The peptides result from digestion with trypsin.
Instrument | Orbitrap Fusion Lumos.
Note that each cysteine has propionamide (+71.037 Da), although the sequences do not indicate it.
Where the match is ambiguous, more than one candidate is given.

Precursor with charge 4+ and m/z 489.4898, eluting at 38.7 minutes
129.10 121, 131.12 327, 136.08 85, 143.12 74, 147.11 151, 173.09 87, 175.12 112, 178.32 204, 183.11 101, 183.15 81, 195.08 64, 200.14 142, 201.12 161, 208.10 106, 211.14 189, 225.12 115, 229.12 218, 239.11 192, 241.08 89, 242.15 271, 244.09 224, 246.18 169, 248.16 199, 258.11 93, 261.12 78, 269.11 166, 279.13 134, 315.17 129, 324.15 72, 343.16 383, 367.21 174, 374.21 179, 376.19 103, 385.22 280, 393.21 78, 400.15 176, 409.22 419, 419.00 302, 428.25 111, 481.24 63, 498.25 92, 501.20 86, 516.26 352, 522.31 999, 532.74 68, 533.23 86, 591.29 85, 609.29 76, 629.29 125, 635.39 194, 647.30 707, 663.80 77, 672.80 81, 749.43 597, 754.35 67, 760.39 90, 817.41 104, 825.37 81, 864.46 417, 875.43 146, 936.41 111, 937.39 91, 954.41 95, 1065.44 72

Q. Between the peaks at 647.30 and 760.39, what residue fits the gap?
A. The step is 113.09; leucine or isoleucine (L/I) has residue mass 113.08 and matches it.

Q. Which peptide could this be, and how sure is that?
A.
  LQEAGIHTCNGLMMHTK	very strong, 99%

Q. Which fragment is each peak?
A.
147.11 → y1
248.16 → y2
385.22 → y3
516.26 → y4
647.30 → y5
324.15 → y5++
760.39 → y6
817.41 → y7
242.15 → b2
129.10 → y1-H2O
367.21 → y3-H2O
498.25 → y4-H2O
629.29 → y5-H2O
663.80 → y11-NH3++
225.12 → b2-NH3
481.24 → b5-H2O
258.11 → int(EAG)
400.15 → int(MMH)
409.22 → int(GIHT)
501.20 → int(MMHT)

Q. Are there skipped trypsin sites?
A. No.

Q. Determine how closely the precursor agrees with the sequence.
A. Error in ppm: +4.0 (calculated m/z 489.4879).